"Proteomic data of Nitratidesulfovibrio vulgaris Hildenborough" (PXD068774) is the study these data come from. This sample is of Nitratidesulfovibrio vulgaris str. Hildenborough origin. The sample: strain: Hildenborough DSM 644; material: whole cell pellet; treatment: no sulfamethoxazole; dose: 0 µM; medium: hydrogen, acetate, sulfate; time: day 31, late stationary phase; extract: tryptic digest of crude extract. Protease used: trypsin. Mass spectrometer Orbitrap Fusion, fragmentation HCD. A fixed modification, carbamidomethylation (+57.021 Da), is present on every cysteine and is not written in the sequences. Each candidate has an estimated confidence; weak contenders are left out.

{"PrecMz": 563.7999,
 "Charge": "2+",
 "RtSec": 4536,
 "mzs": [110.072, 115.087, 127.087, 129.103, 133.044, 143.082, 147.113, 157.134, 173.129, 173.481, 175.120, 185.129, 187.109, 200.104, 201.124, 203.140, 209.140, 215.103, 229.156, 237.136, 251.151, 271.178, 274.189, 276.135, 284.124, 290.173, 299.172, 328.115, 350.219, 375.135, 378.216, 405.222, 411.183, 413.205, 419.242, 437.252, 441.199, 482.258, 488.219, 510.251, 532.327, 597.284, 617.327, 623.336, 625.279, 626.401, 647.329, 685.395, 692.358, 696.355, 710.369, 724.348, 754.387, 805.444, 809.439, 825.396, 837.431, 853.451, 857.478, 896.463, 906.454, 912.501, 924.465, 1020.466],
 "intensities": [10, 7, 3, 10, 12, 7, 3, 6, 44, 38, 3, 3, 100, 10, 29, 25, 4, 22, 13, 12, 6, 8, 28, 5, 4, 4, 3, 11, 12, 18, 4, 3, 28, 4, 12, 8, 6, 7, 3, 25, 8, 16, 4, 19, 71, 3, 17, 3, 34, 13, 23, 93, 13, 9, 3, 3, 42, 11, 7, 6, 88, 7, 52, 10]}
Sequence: DVCIHVISLA - confident, 99%
Modifications: only the fixed ones | Elemental formula: C49H83N13O15S | Matched intensity: 67% | Backbone bonds with an ion: 7 of 9 | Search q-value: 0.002 | Protein match: OmpA family protein (DVU_1422, Q72C62) | Position in protein: 181-190 | Organism: Nitratidesulfovibrio vulgaris | Precursor neutral mass: 1125.585 Da | Termini: one end was not made by the enzyme | Stretches of unproven order: D1-V2, L9-A10
Identified fragments: {"imm(H)": 110.072, "imm(C(cam))": 133.044, "int. IS-CO": 173.129, "y2-H2O": 185.129, "a2": 187.109, "int. IS": 201.124, "y2": 203.140, "int. HV-CO": 209.140, "b2": 215.103, "int. HV": 237.136, "int. IH": 251.151, "y3": 290.173, "int. IHV": 350.219, "b3": 375.135, "int. CIH": 411.183, "int. HVIS": 437.252, "b4": 488.219, "int. VCIH": 510.251, "a5": 597.284, "b5": 625.279, "a6": 696.355, "b6": 724.348, "a7": 809.439, "b7": 837.431, "b8-H2O": 906.454, "y8": 912.501, "b8": 924.465}